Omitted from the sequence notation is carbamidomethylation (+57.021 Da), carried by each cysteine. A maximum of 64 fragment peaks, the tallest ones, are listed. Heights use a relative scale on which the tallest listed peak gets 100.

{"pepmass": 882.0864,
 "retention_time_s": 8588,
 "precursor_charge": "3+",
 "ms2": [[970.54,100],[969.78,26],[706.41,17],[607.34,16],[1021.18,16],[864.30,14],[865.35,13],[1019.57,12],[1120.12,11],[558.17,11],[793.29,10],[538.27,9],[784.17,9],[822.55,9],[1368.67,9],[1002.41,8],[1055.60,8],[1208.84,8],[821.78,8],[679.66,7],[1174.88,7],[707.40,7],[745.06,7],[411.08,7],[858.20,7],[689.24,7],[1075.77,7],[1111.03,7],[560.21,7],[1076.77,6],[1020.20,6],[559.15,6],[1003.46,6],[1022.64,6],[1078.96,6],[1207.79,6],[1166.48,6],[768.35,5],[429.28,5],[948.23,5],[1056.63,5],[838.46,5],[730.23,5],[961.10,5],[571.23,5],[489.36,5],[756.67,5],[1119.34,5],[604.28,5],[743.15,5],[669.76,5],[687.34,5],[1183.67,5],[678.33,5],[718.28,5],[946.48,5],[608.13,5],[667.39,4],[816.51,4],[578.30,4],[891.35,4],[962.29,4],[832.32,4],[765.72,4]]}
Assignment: FMQEAVPEGTGAMAAIIGLDDASIAK with a calcium ion in place of two protons (+37.947 Da); the site is not settled (confidence 40%)
Measured neutral mass: 2643.237 Da
Marked peaks:
y5 489.36
y6 604.28
b5 607.34
b6 706.41
b6+i 707.40
b16²⁺ 821.78
y20²⁺ 969.78
y10 1002.41
y10+i 1003.46
y21²⁺ 1019.57
b20²⁺ 1021.18
y24²⁺ 1183.67

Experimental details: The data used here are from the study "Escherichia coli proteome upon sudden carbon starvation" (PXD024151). The sample is from Escherichia coli. Conditions of this sample: material: cells. The digest was prepared with trypsin. Instrument = LTQ Orbitrap Elite; fragmentation = CID. Fragment m/z values are accurate only to about 0.5.